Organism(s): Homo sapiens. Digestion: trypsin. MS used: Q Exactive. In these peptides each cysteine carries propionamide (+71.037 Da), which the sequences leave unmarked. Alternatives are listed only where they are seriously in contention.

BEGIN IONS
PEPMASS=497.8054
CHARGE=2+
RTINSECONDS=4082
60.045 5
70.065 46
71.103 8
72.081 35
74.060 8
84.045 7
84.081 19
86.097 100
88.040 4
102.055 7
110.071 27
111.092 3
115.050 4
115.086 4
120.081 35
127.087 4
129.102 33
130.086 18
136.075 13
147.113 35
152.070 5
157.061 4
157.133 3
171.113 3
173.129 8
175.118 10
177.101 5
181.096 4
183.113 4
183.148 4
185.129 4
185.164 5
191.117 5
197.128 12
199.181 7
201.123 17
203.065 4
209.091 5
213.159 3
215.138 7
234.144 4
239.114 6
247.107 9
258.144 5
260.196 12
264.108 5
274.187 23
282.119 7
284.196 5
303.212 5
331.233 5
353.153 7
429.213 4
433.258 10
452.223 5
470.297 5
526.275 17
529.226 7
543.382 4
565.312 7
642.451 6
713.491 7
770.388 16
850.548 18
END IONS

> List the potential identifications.
[Carbamyl]-THAVLVALK
Confidence: 90%
Other contenders: none

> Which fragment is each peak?
147.113 (y1), 260.196 (y2), 331.233 (y3), 543.382 (y5), 642.451 (y6), 713.491 (y7), 850.548 (y8), 282.119 (b2), 353.153 (b3), 452.223 (b4), 565.312 (b5), 129.102 (y1-H2O), 130.086 (y1-NH3), 264.108 (b2-H2O), 157.133 (AL-CO internal), 171.113 (AV internal), 185.129 (AL internal), 185.164 (VL-CO internal), 213.159 (VL internal), 284.196 (AVL internal), 72.081 (immonium V), 74.060 (immonium T), 84.081 (immonium K-NH3), 86.097 (immonium L/I), 110.071 (immonium H)

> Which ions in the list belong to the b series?
b2, b3, b4 and b5.

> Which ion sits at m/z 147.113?
m/z 147.113 corresponds to y1, i.e. the last residue (K), charge 1+.

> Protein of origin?
Proteasome subunit alpha type-1 (PSMA1, P25786), residues 42 to 50.

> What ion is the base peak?
mz=86.097; ion=immonium L/I; description=the immonium ion of leucine or isoleucine